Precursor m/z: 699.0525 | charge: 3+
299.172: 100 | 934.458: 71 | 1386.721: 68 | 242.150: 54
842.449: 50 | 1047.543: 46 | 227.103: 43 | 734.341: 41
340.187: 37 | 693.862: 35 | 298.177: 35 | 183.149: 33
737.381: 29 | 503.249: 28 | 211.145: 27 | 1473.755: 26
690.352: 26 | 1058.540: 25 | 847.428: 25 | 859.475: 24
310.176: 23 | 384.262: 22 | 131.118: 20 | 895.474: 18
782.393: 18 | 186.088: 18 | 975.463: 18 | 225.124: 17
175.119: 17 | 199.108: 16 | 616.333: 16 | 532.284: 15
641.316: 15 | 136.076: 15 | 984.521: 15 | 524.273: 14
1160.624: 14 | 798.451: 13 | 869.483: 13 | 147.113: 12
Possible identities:
* LQGLPLSPEILSISDDNKR, probability 99%
Formula: C91H155N25O31 | Error: +1.7 ppm | Share of listed intensity explained: 72% | Cleavages seen: 12 of 18 | Protein match: Gasdermin C (GSDMC, Q2KJ26) | Neutral mass: 2094.136 Da | Order not shown by the fragments: L1-Q2, P5-L6, P8-E9, S14-D15, D16-K18
Explained peaks:
- y1, 175.119
- internal-LP-CO, 183.149
- internal-QG, 186.088
- internal-PE-CO, 199.108
- internal-LP, 211.145
- b2-NH3, 225.124
- internal-PE, 227.103
- b2, 242.150
- internal-PLS, 298.177
- b3, 299.172
- internal-PEI, 340.187
- y9^2+, 524.273
- y4, 532.284
- y12^2+, 693.862
- y6, 734.341
- y13^2+, 737.381
- y15^2+, 842.449
- y7, 847.428
- y8, 934.458
- y9, 1047.543
- y10, 1160.624
- y12, 1386.721
- y13, 1473.755

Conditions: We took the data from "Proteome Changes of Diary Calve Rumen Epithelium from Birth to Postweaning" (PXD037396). This sample is of Bos taurus origin. Sample details: strain: Holstein; material: rumen epithelium. The peptides come from proteins digested with trypsin. The spectra come from Q Exactive HF, and fragmentation was by HCD.